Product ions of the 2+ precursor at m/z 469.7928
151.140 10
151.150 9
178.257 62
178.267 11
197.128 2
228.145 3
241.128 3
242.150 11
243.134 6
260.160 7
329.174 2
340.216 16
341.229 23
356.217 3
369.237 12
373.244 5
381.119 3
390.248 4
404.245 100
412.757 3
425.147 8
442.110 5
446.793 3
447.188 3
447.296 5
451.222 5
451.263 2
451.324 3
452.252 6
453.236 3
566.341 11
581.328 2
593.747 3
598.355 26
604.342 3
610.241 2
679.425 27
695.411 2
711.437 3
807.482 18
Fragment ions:
228.145 → b2
242.150 → y2-H2O
243.134 → y2-NH3
260.160 → y2
340.216 → b7++
341.229 → b3
356.217 → y3-NH3
373.244 → y3
404.245 → b8++
566.341 → b6
581.328 → y6-NH3
598.355 → y6
679.425 → b7
711.437 → y7
807.482 → b8
Sequence: ARIPGALQI 99%
Calculated mass: 937.5709 Da
Share of listed intensity explained: 60%
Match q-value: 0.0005
Taxon: Homo sapiens
Neutral mass: 937.571 Da
Order taken from the database: A1-R2, P4-A6

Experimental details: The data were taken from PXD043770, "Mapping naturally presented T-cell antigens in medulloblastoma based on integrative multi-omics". Sample from Homo sapiens. Recorded for this sample: material: brain tumor tissue; clinical group: medulloblastoma; extract: HLA class I immunoprecipitation (W6/32). Prep note: protease digestion skipped. Precursors were fragmented using CID; instrument: Orbitrap Fusion Lumos.